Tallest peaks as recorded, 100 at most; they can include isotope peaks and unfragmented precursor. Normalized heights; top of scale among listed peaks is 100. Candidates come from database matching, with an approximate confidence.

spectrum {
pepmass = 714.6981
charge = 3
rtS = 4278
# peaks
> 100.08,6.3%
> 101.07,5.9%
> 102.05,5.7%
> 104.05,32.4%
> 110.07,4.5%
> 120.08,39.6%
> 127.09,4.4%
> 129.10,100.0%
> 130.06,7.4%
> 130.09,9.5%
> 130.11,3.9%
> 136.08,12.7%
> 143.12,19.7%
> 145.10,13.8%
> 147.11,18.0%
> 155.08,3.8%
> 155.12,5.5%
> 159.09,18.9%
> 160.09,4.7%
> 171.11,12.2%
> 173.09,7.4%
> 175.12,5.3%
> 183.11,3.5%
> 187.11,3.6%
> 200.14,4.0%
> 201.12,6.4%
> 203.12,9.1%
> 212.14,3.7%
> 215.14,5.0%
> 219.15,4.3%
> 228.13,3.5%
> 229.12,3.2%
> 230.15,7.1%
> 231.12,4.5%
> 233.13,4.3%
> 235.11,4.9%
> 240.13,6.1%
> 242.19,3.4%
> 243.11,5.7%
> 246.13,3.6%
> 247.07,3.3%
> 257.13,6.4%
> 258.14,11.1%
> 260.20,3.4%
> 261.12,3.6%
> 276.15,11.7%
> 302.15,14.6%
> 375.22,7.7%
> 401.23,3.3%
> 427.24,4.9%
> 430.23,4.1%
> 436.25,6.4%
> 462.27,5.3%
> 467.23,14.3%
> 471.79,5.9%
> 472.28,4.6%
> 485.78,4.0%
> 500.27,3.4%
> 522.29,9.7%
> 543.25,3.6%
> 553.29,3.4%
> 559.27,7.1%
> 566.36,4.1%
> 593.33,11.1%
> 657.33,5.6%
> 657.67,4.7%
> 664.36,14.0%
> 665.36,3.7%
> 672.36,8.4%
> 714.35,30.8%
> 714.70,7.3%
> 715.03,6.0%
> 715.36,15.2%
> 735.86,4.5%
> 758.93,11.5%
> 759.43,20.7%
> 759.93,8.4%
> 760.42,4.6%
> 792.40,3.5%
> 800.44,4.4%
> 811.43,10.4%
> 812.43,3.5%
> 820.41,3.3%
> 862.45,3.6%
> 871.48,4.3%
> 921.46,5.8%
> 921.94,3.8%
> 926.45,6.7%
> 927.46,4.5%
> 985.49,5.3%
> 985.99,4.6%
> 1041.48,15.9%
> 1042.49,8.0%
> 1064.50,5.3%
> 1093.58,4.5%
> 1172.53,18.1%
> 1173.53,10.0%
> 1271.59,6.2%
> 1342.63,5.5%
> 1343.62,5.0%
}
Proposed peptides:
#1 ATKEQ[+0.9840]LKAVMDDFAAFVEK (0.99)
Mods: deamidation on Q5; Elemental formula: C96H152N22O31S; Mass error: +0.5 ppm; Share of listed intensity explained: 67%; Protein match: Albumin (ALB, P02768); Taxon: Homo sapiens; Precursor neutral mass: 2141.072 Da; Order taken from the database: A1-T2
Annotation:
y1: 147.11
y2: 276.15
y3: 375.22
y4: 522.29
y5: 593.33
y6: 664.36
y7: 811.43
y8: 926.45
y9: 1041.48
y10: 1172.53
y11: 1271.59
y12: 1342.63
y13++: 735.86
y14++: 792.40
y16++: 921.46
y17++: 985.49
b2: 173.09
b4: 430.23
b5: 559.27
b6: 672.36
b7: 800.44
b8: 871.48
b8++: 436.25
b9++: 485.78
y1-H2O: 129.10
y1-NH3: 130.09
y2-H2O: 258.14
y2-NH3++: 130.06
b2-H2O: 155.08
b8-H2O++: 427.24
b12-H2O++: 657.33
a2: 145.10
precursor+++: 714.70
int(AV-CO): 143.12
int(AV): 171.11
int(KA): 200.14
int(VE-CO): 201.12
int(VM-CO): 203.12
int(TK-H2O): 212.14
int(VE): 229.12
int(TK): 230.15
int(VM): 231.12
int(LK): 242.19
int(MD): 247.07
int(AVM): 302.15
int(KEQ[+0.9840]L): 500.27
immonium E: 102.05
immonium M: 104.05
immonium F: 120.08
y1-H2O isotope: 130.11
y6 isotope: 665.36
precursor+++ isotope: 715.03
y7 isotope: 812.43
y8 isotope: 927.46
y17++ isotope: 985.99
y9 isotope: 1042.49
y10 isotope: 1173.53
y12 isotope: 1343.62

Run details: The sample derives from Homo sapiens. Sample details: material: ejaculated spermatozoa. Peptides were generated by digestion with trypsin. These are HCD spectra.